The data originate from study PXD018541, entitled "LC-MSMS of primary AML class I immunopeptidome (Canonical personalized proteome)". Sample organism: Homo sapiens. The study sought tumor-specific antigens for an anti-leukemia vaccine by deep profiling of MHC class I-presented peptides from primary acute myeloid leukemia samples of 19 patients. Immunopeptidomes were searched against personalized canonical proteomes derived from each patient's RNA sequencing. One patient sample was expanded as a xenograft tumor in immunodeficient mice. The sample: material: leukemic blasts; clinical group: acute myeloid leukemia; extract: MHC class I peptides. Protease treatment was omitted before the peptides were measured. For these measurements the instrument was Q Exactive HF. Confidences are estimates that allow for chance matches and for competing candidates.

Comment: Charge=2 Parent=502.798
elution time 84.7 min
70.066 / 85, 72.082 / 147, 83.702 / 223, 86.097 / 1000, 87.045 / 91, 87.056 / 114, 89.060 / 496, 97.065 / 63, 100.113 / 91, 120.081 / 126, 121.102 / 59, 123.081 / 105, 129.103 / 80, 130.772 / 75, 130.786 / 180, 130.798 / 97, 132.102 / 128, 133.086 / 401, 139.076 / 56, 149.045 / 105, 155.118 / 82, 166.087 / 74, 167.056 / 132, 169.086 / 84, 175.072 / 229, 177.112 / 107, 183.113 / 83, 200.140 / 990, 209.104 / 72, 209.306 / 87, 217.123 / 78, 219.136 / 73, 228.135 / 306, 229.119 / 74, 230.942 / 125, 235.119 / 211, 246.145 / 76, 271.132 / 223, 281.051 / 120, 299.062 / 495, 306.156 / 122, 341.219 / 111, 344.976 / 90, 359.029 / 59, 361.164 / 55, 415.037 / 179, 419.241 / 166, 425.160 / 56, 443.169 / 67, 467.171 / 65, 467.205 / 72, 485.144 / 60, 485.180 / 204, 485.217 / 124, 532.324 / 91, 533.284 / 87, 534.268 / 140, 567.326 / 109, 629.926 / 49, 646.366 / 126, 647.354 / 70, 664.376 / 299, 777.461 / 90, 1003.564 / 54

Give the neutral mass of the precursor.
1003.581 Da, from (m/z − 1.00728) × 2.

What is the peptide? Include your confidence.
NLLPHAINL (0.99)

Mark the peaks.
m/z 70.066: immonium P
m/z 86.097: immonium L/I
m/z 87.056: a1
m/z 132.102: y1
m/z 200.140: a2
m/z 228.135: b2
m/z 229.119: y2-NH3
m/z 246.145: y2
m/z 306.156: int. PHA
m/z 341.219: b3
m/z 419.241: int. LPHA
m/z 533.284: int. PHAIN
m/z 567.326: y5
m/z 646.366: b6
m/z 647.354: y6-NH3
m/z 664.376: y6
m/z 777.461: y7

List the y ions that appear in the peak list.
y1, y2, y5, y6 and y7.

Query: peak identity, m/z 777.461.
That's y7 at m/z 777.461, in other words the last 7 residues (LPHAINL), charge 1+.